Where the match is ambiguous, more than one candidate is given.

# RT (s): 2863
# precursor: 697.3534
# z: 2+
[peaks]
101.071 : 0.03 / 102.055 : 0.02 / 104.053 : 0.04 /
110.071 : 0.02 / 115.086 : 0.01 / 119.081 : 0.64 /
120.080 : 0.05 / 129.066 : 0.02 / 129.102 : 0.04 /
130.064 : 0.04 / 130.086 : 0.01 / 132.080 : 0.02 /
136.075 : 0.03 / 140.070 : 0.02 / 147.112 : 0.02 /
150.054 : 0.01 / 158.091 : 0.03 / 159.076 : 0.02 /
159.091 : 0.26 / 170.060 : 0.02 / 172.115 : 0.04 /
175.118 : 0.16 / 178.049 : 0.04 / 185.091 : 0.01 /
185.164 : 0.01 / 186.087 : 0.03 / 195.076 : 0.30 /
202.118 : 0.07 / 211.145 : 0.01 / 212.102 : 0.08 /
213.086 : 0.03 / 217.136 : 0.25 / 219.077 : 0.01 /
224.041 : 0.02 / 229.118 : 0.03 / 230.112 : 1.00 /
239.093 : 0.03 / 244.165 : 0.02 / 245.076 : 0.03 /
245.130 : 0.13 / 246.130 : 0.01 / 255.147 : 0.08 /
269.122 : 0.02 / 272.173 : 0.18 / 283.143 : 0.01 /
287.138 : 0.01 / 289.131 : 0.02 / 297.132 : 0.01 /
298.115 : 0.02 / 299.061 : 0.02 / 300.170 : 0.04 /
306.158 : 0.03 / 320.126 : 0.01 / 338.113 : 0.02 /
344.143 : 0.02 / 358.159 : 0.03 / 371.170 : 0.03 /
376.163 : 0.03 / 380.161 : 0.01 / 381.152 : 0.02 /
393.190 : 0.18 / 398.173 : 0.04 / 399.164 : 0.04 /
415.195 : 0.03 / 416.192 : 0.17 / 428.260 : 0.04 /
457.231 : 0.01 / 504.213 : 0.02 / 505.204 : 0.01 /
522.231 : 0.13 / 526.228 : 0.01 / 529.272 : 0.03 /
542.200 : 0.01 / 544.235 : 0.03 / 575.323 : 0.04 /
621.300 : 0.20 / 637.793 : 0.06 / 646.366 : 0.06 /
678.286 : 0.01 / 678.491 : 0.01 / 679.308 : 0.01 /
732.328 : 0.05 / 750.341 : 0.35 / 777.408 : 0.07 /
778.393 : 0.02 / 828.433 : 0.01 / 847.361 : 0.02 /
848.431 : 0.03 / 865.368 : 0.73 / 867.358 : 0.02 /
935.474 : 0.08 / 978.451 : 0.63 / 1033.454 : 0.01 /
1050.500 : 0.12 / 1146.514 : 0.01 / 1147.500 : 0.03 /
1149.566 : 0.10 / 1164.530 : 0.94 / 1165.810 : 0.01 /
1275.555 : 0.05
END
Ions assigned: 175.118 (y_1); 272.173 (y_2); 428.260 (y_4); 575.323 (y_5); 646.366 (y_6); 777.408 (y_7); 935.474 (y_9); 1050.500 (y_10); 1149.566 (y_11); 245.130 (b_2); 158.091 (y_1-NH3); 255.147 (y_2-NH3); 217.136 (a_2); 104.053 (imm(M)); 120.080 (imm(F))
Ranked matches:
1. MLVDSAMAFGVPR, very strong, 99%
Modifications: none | Chemical formula: C61H100N16O17S2 | Monoisotopic mass: 1392.6894 Da | Precursor mass error: +2.1 ppm | Bonds covered: 9 of 12 | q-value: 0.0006 | Neutral mass: 1392.692 Da | Residues whose order the peaks leave open: M1-L2, S5-A6, G10-V11
Likely also present: TQWLDEVESMR (2+, m/z 697.32): 230.112 (b_2); 306.158 (y_2); 393.190 (y_3); 416.192 (b_3); 522.231 (y_4); 529.272 (b_4); 621.300 (y_5); 750.341 (y_6); 865.368 (y_7); 978.451 (y_8); 1164.530 (y_9)

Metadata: Digestion protease: trypsin. Instrument used: Q Exactive HF.